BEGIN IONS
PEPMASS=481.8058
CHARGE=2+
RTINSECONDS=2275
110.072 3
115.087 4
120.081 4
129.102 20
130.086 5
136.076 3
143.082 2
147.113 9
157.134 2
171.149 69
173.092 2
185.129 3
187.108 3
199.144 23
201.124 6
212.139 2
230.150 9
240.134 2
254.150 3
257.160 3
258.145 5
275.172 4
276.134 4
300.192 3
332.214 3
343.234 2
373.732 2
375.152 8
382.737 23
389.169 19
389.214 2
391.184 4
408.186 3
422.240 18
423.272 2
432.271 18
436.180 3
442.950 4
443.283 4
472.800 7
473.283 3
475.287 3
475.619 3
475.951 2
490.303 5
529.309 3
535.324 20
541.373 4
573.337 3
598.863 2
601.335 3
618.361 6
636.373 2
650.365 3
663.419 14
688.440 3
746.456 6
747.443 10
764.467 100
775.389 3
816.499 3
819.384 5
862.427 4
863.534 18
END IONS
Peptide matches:
* VVTKIFQK (confident)
Monoisotopic mass: 961.5961 Da
Mass error: +1.0 ppm
Matched intensity: 78%
Bonds covered: 7 of 7
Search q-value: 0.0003
Residues the ladder does not order: none
Peak assignments: y1 (147.11), y2 (275.17), y3 (422.24), y4 (535.32), y5 (663.42), y5^2+ (332.21), y6 (764.47), y6^2+ (382.74), y7 (863.53), y7^2+ (432.27), b2 (199.14), b3 (300.19), b5 (541.37), b6 (688.44), b7 (816.50), y1-H2O (129.10), y1-NH3 (130.09), y2-H2O (257.16), y2-NH3 (258.15), y6-H2O (746.46), y6-NH3 (747.44), y6-H2O^2+ (373.73), a2 (171.15), p-H2O^2+ (472.80), internal VT (201.12), internal TK-H2O (212.14), internal TK (230.15), internal FQ (276.13), internal TKI (343.23), internal TKIF (490.30), F immonium (120.08)

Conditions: Organism(s): Homo sapiens. Conditions of this sample: extract: HLA-I bound peptides (immunoprecipitation). Digestion: none; peptides measured without protease treatment. Note that the data were acquired on Orbitrap Fusion Lumos with HCD fragmentation.